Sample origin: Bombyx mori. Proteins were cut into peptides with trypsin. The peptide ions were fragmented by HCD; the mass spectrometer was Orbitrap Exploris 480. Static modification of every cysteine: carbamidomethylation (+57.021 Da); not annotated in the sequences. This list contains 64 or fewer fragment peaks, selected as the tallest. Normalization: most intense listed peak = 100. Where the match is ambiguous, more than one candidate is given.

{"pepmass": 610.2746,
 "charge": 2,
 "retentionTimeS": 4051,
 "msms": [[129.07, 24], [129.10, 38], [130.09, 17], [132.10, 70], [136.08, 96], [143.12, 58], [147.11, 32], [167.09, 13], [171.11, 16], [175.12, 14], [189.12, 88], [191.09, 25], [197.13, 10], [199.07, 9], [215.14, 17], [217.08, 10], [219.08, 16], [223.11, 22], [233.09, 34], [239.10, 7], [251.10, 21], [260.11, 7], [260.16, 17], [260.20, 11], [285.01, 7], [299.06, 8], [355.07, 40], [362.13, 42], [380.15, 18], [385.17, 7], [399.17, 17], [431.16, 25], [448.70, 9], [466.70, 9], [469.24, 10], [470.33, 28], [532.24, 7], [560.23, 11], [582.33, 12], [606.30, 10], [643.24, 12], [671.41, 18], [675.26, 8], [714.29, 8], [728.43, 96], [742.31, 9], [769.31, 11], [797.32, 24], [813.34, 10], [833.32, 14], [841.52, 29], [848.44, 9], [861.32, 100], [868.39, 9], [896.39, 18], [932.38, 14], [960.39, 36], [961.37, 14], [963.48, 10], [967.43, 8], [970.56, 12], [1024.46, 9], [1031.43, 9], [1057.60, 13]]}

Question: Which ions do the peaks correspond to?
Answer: 132.10: y1 | 171.11: y2-H2O | 189.12: y2 | 191.09: a2 | 219.08: b2 | 260.16: y3 | 431.16: b8++ | 532.24: a5 | 560.23: b5 | 675.26: b6 | 797.32: b8-CH4SO | 861.32: b8 | 896.39: b9-CH4SO | 960.39: b9 | 967.43: b10-CH4SO | 1031.43: b10

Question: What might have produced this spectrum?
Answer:
  M[Oxidation]AFGHDGEVAGL | 98%

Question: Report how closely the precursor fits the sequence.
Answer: By calculation the m/z is 610.2742, which means an error of +0.6 ppm.